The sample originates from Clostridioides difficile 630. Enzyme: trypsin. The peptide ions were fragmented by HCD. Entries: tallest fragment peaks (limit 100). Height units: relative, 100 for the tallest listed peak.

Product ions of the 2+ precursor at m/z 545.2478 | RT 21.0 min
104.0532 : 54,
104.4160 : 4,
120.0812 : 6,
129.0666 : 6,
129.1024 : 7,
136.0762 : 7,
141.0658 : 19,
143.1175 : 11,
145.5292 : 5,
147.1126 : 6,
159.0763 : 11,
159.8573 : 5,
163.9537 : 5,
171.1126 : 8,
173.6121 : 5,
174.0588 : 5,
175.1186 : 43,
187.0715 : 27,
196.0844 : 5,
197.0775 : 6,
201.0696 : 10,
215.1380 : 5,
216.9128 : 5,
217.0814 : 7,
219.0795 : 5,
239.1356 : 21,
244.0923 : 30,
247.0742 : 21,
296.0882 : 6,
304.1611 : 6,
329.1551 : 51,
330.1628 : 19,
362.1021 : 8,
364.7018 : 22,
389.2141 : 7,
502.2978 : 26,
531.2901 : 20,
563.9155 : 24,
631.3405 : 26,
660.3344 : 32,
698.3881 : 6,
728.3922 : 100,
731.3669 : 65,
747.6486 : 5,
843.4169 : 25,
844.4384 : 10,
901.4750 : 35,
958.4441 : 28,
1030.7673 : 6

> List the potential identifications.
MDDPELVDR
Estimated confidence: 99%

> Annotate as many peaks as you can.
- 728.3922: y6
- 104.0532: imm M
- 175.1186: y1
- 958.4441: y8
- 502.2978: y4
- 631.3405: y5
- 843.4169: y7
- 364.7018: y6^2
- 247.0742: b2
- 362.1021: b3
- 389.2141: y3
- 219.0795: a2

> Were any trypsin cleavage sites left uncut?
Zero.

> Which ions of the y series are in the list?
y1, y3, y4, y5, y6, y7 and y8.